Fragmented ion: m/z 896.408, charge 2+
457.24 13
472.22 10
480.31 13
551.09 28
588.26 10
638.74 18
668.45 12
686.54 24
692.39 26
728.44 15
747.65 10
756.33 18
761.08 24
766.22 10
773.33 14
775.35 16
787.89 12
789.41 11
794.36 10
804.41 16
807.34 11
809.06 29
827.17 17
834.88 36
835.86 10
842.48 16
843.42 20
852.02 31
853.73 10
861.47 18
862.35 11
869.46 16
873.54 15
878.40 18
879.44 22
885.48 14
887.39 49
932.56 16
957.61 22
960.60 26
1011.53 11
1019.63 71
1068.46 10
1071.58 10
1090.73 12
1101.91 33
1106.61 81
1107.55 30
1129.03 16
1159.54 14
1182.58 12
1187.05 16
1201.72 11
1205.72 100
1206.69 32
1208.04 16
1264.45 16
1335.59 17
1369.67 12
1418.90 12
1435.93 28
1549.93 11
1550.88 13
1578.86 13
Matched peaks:
m/z 480.31: y4
m/z 861.47: y7
m/z 932.56: y8
m/z 1019.63: y9
m/z 1106.61: y10
m/z 1205.72: y11
m/z 1435.93: y13
m/z 1549.93: y14
m/z 686.54: b6
m/z 1369.67: b13
m/z 668.45: b6-H2O
m/z 842.48: b8-H2O
m/z 887.39: prec-H2O^2+
m/z 862.35: y7 M+1
m/z 1107.55: y10 M+1
m/z 1206.69: y11 M+1
m/z 1550.88: y14 M+1
Best match: EINTEVSSAFM(ox)SGFEK
Assignment confidence: firm
Other candidates: -
PTMs: oxidation on M11
Elemental formula: C77H118N18O29S
Calculated monoisotopic mass: 1790.8033 Da
Backbone bonds with an ion: 9 of 15
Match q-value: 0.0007
Neutral mass: 1790.801 Da
Stretches of unproven order: E1-I2, T4-E5, F10-S12, F14-K16

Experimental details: The study covers Bathymodiolus thermophilus and Bathymodiolus azoricus. Conditions of this sample: material: gill tissue. For digestion, trypsin was used. Expect fragment mass errors of up to 0.5 m/z.